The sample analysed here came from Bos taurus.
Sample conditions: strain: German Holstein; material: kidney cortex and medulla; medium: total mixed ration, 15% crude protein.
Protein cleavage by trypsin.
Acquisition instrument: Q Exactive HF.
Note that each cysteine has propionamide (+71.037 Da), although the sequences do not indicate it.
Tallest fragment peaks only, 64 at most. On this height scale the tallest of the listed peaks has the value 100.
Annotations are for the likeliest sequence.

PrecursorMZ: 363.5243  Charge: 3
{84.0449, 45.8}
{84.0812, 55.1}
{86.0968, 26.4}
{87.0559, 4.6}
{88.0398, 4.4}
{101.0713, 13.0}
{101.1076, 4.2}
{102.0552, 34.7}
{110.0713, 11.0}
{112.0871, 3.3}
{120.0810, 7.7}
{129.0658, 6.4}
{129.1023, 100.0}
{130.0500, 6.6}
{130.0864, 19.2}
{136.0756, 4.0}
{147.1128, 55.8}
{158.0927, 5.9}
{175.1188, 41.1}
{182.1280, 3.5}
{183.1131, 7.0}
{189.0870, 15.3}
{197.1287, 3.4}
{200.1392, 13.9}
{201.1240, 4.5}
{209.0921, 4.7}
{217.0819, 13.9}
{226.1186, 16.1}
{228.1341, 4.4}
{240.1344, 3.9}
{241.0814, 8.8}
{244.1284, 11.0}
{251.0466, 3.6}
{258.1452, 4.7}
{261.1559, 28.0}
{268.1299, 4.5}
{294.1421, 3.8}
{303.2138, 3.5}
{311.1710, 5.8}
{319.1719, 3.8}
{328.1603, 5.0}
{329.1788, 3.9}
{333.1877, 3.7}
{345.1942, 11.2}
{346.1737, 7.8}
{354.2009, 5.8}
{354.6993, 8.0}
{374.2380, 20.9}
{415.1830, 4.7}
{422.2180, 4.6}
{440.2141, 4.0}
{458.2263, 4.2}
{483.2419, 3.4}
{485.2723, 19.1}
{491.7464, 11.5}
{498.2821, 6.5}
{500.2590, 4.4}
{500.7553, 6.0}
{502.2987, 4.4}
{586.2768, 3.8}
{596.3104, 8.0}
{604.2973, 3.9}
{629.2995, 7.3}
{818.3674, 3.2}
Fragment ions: y1 +K (147.1128), y2 +N (261.1559), y3 +L (374.2380), y4 +Q (502.2987), b2 +AK (200.1392), b3 +E (329.1788), b4 +E (458.2263), b5²⁺ +E (294.1421), y1-H2O (129.1023), y1-NH3 (130.0864), y2-NH3 (244.1284), y4-NH3 (485.2723), y8-H2O²⁺ (500.2590), y8-NH3²⁺ (500.7553), b2-H2O (182.1280), b2-NH3 (183.1131), b3-H2O (311.1710), b4-H2O (440.2141), Imm-E-H2O (84.0449), Imm-K-NH3 (84.0812), Imm-L/I (86.0968), Imm-N (87.0559), Imm-Q (101.0713), Imm-K (101.1076), Imm-E (102.0552)
Match: AKEEEQLNK (confidence 99%)
Modifications: none
Mass error: +0.1 ppm
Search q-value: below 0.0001
Protein match: Very-long-chain (3R)-3-hydroxyacyl-CoA dehydratase 3 (HACD3, A7YY55)
Neutral mass: 1087.551 Da